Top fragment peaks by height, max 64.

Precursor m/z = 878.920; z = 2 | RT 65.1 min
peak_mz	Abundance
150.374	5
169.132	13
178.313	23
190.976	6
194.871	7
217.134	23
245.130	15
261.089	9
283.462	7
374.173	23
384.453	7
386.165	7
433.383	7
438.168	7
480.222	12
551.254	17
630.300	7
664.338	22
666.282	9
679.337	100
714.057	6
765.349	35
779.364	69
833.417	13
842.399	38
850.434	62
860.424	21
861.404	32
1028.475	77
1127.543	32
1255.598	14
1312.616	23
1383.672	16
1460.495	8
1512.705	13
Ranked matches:
1. IMEAGQVWYPNSSFK (confidence 99%)
Formula: C81H117N19O23S
Calculated monoisotopic mass: 1755.8290 Da
Cleavages seen: 8 of 14
Residues the ladder does not order: I1-M2, P10-K15
Fragment matches: 217.134 = a2, 245.130 = b2, 261.089 = int(ME), 374.173 = b3, 386.165 = int(EAGQ), 679.337 = y6, 842.399 = y7, 1028.475 = y8, 1127.543 = y9, 1255.598 = y10, 1312.616 = y11, 1383.672 = y12, 1512.705 = y13

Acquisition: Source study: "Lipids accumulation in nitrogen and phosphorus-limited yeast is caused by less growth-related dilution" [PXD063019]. Organisms in this study: Yarrowia lipolytica and Rhodotorula toruloides. Digestion was done with trypsin. Precursor fragmentation: HCD.